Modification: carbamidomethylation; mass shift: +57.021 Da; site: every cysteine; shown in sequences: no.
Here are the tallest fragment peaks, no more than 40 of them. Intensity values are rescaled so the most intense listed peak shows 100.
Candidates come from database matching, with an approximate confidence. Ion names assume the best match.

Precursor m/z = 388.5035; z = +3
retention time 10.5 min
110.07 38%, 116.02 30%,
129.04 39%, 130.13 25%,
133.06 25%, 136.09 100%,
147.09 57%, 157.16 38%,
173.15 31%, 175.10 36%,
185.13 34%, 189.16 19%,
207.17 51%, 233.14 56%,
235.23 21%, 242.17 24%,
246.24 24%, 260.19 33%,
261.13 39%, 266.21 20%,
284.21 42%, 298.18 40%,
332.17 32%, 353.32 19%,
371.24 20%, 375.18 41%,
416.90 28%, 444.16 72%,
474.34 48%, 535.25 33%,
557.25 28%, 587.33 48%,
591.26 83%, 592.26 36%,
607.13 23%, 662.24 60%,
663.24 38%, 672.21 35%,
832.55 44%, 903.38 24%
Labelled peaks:
| m/z | ion |
|---|---|
| 136.09 | immonium Y |
| 444.16 | y3 |
| 147.09 | y1 |
| 233.14 | a2 |
| 284.21 | y2 |
| 261.13 | b2 |
| 110.07 | immonium H |
| 672.21 | y5 |
| 332.17 | b3 |
| 557.25 | y4 |
| 416.90 | y6(2+) |
| 903.38 | y7 |
| 607.13 | b5 |
| 266.21 | y2-H2O |
Best candidate: PYACDICHK (confidence 99%)
Calculated monoisotopic mass: 1162.4900 Da
Cleavages seen: 7 of 8
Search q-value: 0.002
Protein: Zinc finger and BTB domain-containing protein 21 (ZBTB21, Q9ULJ3)
Protein positions: 574-582
Organism: Homo sapiens
Neutral mass: 1162.489 Da
Residues whose order the peaks leave open: P1-Y2

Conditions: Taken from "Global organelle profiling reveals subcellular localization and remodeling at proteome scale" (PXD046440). Organisms in this study: Homo sapiens and Human coronavirus OC43. The study maps the subcellular location of human proteins by immuno-capture of organelles and subcellular structures from HEK293 cells carrying CRISPR-introduced endogenous tags, followed by mass spectrometry. It also profiles how protein localization changes after infection with coronavirus OC43. A centrifugation-based nuclear/organelle/cytosol fractionation complements the immunoprecipitations. Peptides were produced with trypsin as the protease. Fragmentation by HCD; spectra measured on Orbitrap Fusion Lumos. Low-resolution MS/MS; allow 0.5 m/z on fragment masses.